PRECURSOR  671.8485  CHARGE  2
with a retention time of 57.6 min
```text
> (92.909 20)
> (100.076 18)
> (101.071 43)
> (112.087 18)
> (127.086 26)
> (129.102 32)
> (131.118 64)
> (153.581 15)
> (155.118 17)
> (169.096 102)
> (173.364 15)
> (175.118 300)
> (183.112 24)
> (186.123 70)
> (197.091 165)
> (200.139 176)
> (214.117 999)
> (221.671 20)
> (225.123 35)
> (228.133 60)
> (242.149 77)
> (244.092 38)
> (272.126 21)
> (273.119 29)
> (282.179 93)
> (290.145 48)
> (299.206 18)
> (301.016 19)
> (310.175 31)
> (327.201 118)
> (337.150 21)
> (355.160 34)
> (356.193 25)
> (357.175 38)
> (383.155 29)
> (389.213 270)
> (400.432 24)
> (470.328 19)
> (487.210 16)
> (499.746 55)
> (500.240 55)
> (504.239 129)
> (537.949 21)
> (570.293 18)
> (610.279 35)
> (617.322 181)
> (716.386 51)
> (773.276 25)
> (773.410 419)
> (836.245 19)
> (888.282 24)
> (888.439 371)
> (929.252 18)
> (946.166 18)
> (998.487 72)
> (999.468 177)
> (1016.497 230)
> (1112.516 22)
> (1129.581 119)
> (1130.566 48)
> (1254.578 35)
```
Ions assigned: 175.118 y1 +R | 290.145 y2 +D | 389.213 y3 +V | 504.239 y4 +D | 617.322 y5 +L | 716.386 y6 +V | 773.410 y7 +G | 888.439 y8 +D | 1016.497 y9 +Q | 1129.581 y10 +I | 214.117 b2 +VN | 327.201 b3 +I | 273.119 y2-NH3 | 487.210 y4-NH3 | 998.487 y9-H2O | 999.468 y9-NH3 | 499.746 y9-H2O 2+ | 500.240 y9-NH3 2+ | 197.091 b2-NH3 | 310.175 b3-NH3 | 610.279 b6-NH3 | 186.123 a2 | 299.206 a3 | 200.139 int NI-CO | 228.133 int NI | 242.149 int IQ | 244.092 int QD | 356.193 int NIQ | 357.175 int IQD | 101.071 imm(Q) | 112.087 imm(R-NH3)
Leading candidate: VNIQDGVLDVDR
Confidence in the match: almost certain, 99%
Elemental formula: C56H95N17O21
Calculated mass: 1341.6888 Da
Bonds covered: 10 of 11
Order taken from the database: V1-N2

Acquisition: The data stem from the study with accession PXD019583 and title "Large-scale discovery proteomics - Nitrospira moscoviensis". Sample: Nitrospira moscoviensis. Sample details: run type: fraction series; strain: M-1; genome: NZ_CP011801.1; material: cells; medium: NOB mineral salts medium with nitrite; setting: membrane bioreactor, steady state; extract: soluble protein fraction, high pH reversed-phase fractionated; fraction: high pH fraction 2. The protease here was trypsin. Run on Q Exactive.